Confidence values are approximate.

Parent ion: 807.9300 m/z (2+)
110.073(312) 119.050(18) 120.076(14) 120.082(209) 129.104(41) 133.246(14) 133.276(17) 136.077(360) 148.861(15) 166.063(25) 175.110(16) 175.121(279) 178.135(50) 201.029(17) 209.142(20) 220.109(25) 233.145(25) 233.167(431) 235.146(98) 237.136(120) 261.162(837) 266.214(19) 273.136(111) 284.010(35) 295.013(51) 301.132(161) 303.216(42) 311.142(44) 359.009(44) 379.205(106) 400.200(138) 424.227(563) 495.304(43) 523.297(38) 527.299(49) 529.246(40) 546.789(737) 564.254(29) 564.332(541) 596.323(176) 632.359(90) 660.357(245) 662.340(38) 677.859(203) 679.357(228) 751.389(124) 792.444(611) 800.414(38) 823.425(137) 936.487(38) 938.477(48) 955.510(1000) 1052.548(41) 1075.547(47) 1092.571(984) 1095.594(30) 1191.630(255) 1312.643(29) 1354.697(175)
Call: LFYVHYIDFNKR - 99%
Chemical formula: C79H111N19O18
Theoretical neutral mass: 1613.8354 Da
Cleavages seen: 10 of 11
From protein: Histone acetyltransferase KAT5 (KAT5, Q92993)
Position in protein: 42-53
Peak labels: y1 at 175.12 | y2 at 303.22 | y4 at 564.33 | y5 at 679.36 | y6 at 792.44 | y7 at 955.51 | y8 at 1092.57 | y8²⁺ at 546.79 | y9 at 1191.63 | y9²⁺ at 596.32 | y10 at 1354.70 | y10²⁺ at 677.86 | y11²⁺ at 751.39 | b2 at 261.16 | b3 at 424.23 | b4 at 523.30 | b5 at 660.36 | b6 at 823.43 | b10 at 1312.64 | y5-NH3 at 662.34 | y7-NH3 at 938.48 | y8-NH3 at 1075.55 | a2 at 233.17 | a4 at 495.30 | a5 at 632.36 | internal VH-CO at 209.14 | internal VH at 237.14 | internal HY-CO at 273.14 | internal HY at 301.13 | internal FY at 311.14 | internal YVH at 400.20 | internal HYID at 529.25 | immonium H at 110.07 | immonium F at 120.08 | immonium Y at 136.08

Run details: The biological source of the sample is Homo sapiens. The peptides come from proteins digested with trypsin. Fragmentation = HCD.